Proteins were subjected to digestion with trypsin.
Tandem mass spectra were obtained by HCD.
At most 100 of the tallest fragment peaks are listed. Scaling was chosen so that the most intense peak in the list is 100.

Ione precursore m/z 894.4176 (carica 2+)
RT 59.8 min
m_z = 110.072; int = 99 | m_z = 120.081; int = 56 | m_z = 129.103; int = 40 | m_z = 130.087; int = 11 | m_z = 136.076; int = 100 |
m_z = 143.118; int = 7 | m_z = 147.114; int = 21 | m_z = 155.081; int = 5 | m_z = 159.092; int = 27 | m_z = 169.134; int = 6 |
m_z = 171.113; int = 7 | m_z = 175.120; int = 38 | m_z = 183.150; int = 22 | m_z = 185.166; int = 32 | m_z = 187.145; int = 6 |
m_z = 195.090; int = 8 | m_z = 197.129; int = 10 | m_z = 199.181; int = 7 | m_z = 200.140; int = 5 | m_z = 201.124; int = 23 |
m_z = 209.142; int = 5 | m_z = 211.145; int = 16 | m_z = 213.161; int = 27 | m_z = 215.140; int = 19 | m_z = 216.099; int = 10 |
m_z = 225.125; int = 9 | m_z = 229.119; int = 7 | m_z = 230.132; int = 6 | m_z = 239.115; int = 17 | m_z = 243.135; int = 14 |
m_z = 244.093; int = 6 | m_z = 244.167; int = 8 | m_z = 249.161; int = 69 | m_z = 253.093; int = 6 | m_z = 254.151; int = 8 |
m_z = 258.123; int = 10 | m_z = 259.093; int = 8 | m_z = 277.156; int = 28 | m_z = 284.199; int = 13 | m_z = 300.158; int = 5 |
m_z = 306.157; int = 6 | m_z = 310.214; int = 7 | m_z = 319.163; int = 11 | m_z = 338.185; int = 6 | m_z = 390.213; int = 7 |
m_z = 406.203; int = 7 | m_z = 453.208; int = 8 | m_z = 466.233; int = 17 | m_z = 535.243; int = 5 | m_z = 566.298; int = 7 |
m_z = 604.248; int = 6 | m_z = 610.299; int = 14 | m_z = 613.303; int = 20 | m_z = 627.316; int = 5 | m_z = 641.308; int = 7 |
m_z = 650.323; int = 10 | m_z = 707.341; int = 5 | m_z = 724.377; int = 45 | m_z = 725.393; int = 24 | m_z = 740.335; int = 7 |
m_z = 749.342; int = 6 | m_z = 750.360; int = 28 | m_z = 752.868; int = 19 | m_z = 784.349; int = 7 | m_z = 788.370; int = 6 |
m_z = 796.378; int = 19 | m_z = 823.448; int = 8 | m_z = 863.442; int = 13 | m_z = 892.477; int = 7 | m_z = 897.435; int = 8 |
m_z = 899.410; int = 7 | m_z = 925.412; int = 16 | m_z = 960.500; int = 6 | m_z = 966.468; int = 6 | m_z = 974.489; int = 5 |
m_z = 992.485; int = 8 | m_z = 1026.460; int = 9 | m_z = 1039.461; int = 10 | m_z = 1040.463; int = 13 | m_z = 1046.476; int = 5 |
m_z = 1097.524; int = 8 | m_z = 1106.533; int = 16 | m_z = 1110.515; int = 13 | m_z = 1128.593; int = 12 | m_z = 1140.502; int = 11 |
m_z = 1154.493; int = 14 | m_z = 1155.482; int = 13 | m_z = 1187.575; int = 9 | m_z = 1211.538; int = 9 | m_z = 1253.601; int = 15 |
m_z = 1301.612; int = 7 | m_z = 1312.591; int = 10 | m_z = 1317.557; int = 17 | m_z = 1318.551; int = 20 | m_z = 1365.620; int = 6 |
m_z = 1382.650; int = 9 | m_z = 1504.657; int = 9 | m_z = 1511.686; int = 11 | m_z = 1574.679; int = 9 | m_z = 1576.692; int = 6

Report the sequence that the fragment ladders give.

The precursor has m/z 894.4176 and charge 2+, which gives a neutral mass of 1786.821 Da.

In the y series, reading runs from the C-terminus and begins at water plus a proton (19.018):
y1 147.114: +128.096 = K
y3 319.163: +172.049 = tentatively D + G, order unknown
y4 466.233: +147.070 = F
y5 613.303: +147.070 = F
y6 750.360: +137.057 = H
y7 863.442: +113.082 = L/I
y8 992.485: +129.043 = E
y9 1106.533: +114.048 = N
y10 1253.601: +147.068 = F
y11 1382.650: +129.049 = E
y12 1511.686: +129.036 = E
Interval from the last y ion to the full peptide (MH+): 276.14 = tentatively L/I + Y, order unknown

We read the b series from the N-terminus, starting from a proton (1.007):
b2 277.156: +276.149 = tentatively L/I + Y, order unknown
b3 406.203: +129.047 = E
b4 535.243: +129.040 = E

So far the sequence reads [gap 276.149]EEFNELHFF[gap 172.049]K, with masses in place of the unread parts. Each L may be isoleucine.

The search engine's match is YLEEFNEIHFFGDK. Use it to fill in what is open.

276.149 = YL (calculated 276.147)
172.049 = GD (calculated 172.048)
Whole peptide: calculated 1786.820 Da, measured 1786.821.

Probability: 99%
Annotated peaks: imm H = 110.072, imm F = 120.081, y1-H2O = 129.103, y1-NH3 = 130.087, imm Y = 136.076, y1 = 147.114, a2 = 249.161, b2 = 277.156, y3 = 319.163, b3 = 406.203, y4 = 466.233, b4 = 535.243, y5 = 613.303, y6 = 750.360, y7 = 863.442, y8 = 992.485, y9 = 1106.533, y10 = 1253.601, y11-NH3 = 1365.620, y11 = 1382.650, y12 = 1511.686